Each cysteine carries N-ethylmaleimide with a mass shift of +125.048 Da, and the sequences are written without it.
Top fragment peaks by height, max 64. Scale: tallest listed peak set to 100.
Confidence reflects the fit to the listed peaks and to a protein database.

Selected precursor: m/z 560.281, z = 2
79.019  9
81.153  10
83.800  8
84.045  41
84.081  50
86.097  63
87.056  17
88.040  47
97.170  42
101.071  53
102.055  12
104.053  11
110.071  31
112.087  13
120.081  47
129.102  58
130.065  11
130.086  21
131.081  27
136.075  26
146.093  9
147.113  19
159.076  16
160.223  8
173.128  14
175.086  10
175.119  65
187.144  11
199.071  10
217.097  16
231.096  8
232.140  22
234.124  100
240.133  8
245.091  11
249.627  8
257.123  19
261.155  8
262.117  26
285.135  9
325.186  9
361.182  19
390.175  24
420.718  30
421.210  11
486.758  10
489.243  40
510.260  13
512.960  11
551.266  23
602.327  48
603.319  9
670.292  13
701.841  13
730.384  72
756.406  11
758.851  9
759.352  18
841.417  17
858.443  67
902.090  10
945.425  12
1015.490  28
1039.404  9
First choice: NFQQIQEGR
Reliability: 0.99
Chemical formula: C47H74N16O16 | Calculated mass: 1118.5469 Da | Bonds covered: 7 of 8 | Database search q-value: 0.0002 | Neutral mass: 1118.547 Da
Identified fragments:
- 84.05: E-H2O immonium
- 86.10: L/I immonium
- 87.06: a1
- 101.07: Q immonium
- 102.06: E immonium
- 112.09: R-NH3 immonium
- 120.08: F immonium
- 175.12: y1
- 232.14: y2
- 234.12: a2
- 245.09: b2-NH3
- 257.12: internal QQ
- 262.12: b2
- 361.18: y3
- 390.18: b3
- 420.72: y7-H2O^2
- 421.21: y7-NH3^2
- 489.24: y4
- 551.27: precursor-H2O^2
- 602.33: y5
- 730.38: y6
- 841.42: y7-NH3
- 858.44: y7

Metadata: Organism(s): Drosophila melanogaster. Peptides were generated by digestion with trypsin. Spectra were acquired by HCD fragmentation; the instrument was Q Exactive Plus.